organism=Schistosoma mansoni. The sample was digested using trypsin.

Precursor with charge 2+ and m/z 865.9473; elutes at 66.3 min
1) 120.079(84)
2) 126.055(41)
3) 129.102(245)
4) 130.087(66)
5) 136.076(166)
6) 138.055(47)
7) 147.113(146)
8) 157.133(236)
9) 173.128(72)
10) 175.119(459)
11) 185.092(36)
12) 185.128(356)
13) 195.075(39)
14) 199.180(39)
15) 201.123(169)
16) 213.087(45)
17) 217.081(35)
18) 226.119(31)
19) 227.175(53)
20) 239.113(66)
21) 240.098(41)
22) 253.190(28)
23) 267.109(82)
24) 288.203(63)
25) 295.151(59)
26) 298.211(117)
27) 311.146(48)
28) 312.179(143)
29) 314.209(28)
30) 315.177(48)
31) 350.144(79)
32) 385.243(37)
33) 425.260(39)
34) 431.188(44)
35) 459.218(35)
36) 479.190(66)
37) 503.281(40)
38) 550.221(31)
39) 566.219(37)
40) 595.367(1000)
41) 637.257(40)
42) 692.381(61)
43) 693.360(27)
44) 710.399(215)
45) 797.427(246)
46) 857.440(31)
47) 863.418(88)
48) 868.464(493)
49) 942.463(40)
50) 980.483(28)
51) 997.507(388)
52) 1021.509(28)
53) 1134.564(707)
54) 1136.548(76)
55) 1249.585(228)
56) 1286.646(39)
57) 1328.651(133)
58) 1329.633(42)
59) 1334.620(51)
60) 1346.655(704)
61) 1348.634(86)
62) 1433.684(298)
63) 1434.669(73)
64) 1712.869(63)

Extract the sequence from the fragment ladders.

The precursor ion (m/z 865.9473, charge 2+) has a neutral mass of 1729.880 Da.

y series, read from the C-terminus, beginning at water plus a proton (19.018):
y1 175.119: +156.101 = R
y2 312.179: +137.060 = H
y3 425.260: +113.081 = L/I
y5 595.367: +170.107 = a gap consistent with A + V, or G + L/I
y6 710.399: +115.032 = tentatively D
y7 797.427: +87.028 = S
y8 868.464: +71.037 = A
y9 997.507: +129.043 = E
y10 1134.564: +137.057 = H
y11 1249.585: +115.021 = D
y12 1346.655: +97.070 = P
y13 1433.684: +87.029 = S
From the final y ion to the full peptide (MH+): 297.20 = a gap of unknown composition

b series read N-terminus first; origin at a proton (1.007):
b2 185.128: +184.121 = a gap consistent with A + L/I
b3 298.211: +113.083 = L/I
b4 385.243: +87.032 = S
b(n) 863.418: +478.175 = a gap of unknown composition

Partial sequence: <184.121>LSPDHEAS<115.032><170.107>LHR. Read L as L or I.

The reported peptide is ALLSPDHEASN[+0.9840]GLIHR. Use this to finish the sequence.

184.121 Da is AL, whose residues add up to 184.121.
115.032 Da is N[+0.9840], whose residues add up to 115.027.
170.107 Da is GL, whose residues add up to 170.106.
The peptide's calculated mass is 1729.875 Da.

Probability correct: 0.99
Assignments: 595.37 -> y5, 1134.56 -> y10, 1346.66 -> y12, 868.46 -> y8, 175.12 -> y1, 997.51 -> y9, 185.13 -> b2, 1433.68 -> y13, 797.43 -> y7, 157.13 -> a2, 1249.59 -> y11, 710.40 -> y6, 201.12 -> int(LS), 312.18 -> y2, 1328.65 -> y12-18, 298.21 -> b3, 863.42 -> b8, 267.11 -> int(HE), 350.14 -> int(PDH), 173.13 -> int(LS-28), 479.19 -> int(PDHE), 239.11 -> int(HE-28), 295.15 -> y2-17, 227.18 -> int(LL), 213.09 -> int(PD), 1329.63 -> y12-17, 637.26 -> int(PDHEAS), 199.18 -> int(LL-28), 425.26 -> y3, 385.24 -> b4, 185.09 -> int(SP), 857.44 -> parent-17(2+), 980.48 -> y9-17, 314.21 -> int(LLS), 1021.51 -> b10, 693.36 -> y6-17